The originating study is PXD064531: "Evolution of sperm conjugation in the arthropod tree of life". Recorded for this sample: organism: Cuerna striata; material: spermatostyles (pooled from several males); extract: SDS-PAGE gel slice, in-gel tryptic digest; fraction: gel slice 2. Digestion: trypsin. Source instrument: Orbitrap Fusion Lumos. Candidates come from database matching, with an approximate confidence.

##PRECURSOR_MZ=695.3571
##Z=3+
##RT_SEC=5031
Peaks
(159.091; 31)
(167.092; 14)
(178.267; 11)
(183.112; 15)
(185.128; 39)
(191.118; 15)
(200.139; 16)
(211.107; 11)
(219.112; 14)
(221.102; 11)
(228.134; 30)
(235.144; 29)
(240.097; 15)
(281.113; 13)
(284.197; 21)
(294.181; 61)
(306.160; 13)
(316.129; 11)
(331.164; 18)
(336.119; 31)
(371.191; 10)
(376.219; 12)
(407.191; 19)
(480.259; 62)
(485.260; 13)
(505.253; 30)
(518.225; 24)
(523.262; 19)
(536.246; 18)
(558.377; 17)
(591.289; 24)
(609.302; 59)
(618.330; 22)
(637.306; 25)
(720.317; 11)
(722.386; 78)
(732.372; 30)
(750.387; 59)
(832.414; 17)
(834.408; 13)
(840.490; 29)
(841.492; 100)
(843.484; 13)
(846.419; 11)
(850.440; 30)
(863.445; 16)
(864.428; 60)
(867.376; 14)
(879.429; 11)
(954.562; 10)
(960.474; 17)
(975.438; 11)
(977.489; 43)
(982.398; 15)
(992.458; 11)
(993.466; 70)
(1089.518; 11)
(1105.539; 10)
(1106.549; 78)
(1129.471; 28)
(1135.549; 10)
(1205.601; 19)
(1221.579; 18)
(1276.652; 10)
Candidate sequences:
1) INLNH(+57.02)TLNEQQIEWFK (0.70)
Labelled peaks:
159.091  imm(W)
200.139  a2
211.107  b2-NH3
228.134  b2
294.181  y2
316.129  int EW
371.191  int QIE
480.259  y3
523.262  int LNH(+57.02)T
591.289  y4-H2O
609.302  y4
722.386  y5
732.372  b6-H2O
750.387  b6
850.440  y6
1089.518  b9-NH3
1106.549  b9
1221.579  y9